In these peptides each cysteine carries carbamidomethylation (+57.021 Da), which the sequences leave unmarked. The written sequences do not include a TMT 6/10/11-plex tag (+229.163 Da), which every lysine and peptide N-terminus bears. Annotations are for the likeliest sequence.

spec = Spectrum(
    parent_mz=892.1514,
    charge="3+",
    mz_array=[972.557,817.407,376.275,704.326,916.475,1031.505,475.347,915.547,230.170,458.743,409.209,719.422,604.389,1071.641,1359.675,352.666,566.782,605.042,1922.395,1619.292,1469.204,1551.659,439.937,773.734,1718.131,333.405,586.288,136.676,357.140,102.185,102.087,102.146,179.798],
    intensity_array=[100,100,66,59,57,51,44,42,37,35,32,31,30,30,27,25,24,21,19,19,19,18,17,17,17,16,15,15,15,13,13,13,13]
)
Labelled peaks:
tag ion	230.170
y1	376.275
y2	475.347
y3	604.389
b5	704.326
y4	719.422
b6	817.407
y6	915.547
b7	916.475
y7	972.557
b8	1031.505
y8	1071.641
Top hit: GGCEAIVDTGTSLLVGPVDEVK - confident
Molecular formula: C110[13C]8H198N26[15N]2O39S; Share of listed intensity explained: 62%; Backbone bonds with an ion: 11 of 21; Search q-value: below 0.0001; Species: Rattus norvegicus

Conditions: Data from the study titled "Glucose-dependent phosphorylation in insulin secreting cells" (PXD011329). The sample derives from Rattus norvegicus. Conditions of this sample: strain: INS-1E; material: cell lysate; medium: Krebs-Ringer bicarbonate HEPES buffer; multiplexed conditions: high glucose 16.7 mM and low glucose 2.5 mM at 5, 30 and 60 min. Proteolytic enzyme: trypsin. Acquisition was done on LTQ Orbitrap Elite.